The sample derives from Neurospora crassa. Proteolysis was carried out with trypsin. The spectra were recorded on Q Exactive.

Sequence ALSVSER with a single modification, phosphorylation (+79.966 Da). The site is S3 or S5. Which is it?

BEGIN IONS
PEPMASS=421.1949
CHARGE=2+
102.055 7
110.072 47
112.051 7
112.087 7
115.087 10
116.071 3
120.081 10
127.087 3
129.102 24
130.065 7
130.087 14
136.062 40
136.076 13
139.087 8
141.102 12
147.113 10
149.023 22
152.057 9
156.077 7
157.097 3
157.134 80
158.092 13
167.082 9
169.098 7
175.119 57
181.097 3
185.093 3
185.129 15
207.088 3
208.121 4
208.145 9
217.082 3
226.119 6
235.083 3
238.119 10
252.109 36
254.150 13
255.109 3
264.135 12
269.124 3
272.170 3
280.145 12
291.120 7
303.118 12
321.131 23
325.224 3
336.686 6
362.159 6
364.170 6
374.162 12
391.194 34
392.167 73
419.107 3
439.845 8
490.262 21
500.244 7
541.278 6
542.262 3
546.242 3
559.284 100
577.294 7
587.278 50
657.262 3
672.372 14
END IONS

So it is S3: ALS(+79.97)VSER. The assignment to S3 agrees with y3+ at 391.194 and y4+ at 490.262, while the assignment to S5 does not.

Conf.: near certain
Labelled peaks: Imm-E at 102.06, Imm-R-NH3 at 112.09, a2+ at 157.13, y1-NH3+ at 158.09, y1+ at 175.12, b2+ at 185.13, b3-H3PO4+ at 254.15, y5-H3PO4++ at 280.15, y6-H3PO4++ at 336.69, y3+ at 391.19, y4+ at 490.26, y5-H3PO4+ at 559.28, y5+ at 657.26, y6-H3PO4+ at 672.37